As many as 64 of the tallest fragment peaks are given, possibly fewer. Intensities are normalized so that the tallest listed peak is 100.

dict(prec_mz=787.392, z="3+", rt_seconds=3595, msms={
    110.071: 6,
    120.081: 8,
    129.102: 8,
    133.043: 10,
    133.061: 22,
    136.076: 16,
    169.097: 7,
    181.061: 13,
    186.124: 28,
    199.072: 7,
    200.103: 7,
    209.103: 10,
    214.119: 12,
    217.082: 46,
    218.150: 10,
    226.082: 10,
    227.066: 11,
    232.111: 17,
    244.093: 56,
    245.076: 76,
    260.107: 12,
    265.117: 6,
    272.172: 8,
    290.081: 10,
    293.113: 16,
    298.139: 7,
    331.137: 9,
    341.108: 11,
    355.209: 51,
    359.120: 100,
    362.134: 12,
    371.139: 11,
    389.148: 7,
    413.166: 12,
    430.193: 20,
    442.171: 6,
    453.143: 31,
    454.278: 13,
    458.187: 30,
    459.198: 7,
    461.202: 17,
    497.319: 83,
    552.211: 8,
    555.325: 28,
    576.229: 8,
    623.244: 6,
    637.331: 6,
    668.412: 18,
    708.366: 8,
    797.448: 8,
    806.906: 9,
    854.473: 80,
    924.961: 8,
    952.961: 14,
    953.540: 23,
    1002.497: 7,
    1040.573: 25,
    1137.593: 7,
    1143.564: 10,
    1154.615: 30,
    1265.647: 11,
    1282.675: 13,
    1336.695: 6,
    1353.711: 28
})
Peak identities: 272.17 y2+ +PR | 497.32 y4+ +PK | 1143.56 y10+ | 1002.50 y20++ | 244.09 b2+ +DQ | 226.08 b2-H2O+ | 227.07 b2-NH3+ | 120.08 imm. F
Interpretation: DQIGVSGGVASFVC[Propionamide]QATGDPKPR - less likely, 35% or something unlisted - more likely than not, 65%
Measured neutral mass: 2359.154 Da

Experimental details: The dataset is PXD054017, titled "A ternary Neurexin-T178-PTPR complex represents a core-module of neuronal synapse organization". The study's record names Mus musculus and Rattus norvegicus. Protease for the digest: trypsin.